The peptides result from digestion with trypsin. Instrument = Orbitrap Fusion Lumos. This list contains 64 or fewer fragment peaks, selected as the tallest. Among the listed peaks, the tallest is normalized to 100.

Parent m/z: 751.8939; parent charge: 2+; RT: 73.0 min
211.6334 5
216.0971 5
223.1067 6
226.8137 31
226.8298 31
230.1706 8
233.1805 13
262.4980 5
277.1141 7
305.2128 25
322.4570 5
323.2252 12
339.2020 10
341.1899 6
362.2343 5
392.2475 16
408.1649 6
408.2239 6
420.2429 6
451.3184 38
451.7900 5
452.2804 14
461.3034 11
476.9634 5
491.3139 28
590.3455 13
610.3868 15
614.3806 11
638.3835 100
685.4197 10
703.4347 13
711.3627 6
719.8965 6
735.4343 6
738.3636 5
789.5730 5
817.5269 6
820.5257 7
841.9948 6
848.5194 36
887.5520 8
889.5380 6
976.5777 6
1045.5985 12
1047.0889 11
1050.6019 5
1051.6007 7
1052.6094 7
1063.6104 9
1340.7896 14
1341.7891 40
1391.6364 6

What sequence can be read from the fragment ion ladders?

Precursor m/z = 751.8939, charge = 2+, neutral mass = 1501.773 Da.

Reading from the N-terminal end, the b series starts at a proton (1.007):
b1 392.2475: +391.2402 = S with the terminal +304.21
b2 491.3139: +99.0664 = V
b3 638.3835: +147.0696 = F
b4 735.4343: +97.0508 = P
b5 848.5194: +113.0851 = L/I
b6 976.5777: +128.0583 = Q
b7 1063.6104: +87.0327 = S
From: last b ion; to: whole peptide (MH+ - H2O); difference: 421.16 = a stretch that the mass alone does not identify

The steps fix (+304.21)-SVFPLQS(421.16 Da), where a mass stands for residues that they leave open. Read L as L or I.

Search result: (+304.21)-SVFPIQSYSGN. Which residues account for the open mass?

421.16 = YSGN (calculated 421.160)
Peptide mass: 1501.774 Da (calculated).

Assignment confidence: very high, 99%
Fragment annotation: [(277.1141, "y(3)"), (392.2475, "b(1)"), (491.3139, "b(2)"), (638.3835, "b(3)"), (735.4343, "b(4)"), (848.5194, "b(5)"), (976.5777, "b(6)"), (1063.6104, "b(7)"), (1045.5985, "b(7)-18"), (610.3868, "a(3)"), (820.5257, "a(5)"), (339.2020, "internal PIQ"), (305.2128, "tag ion")]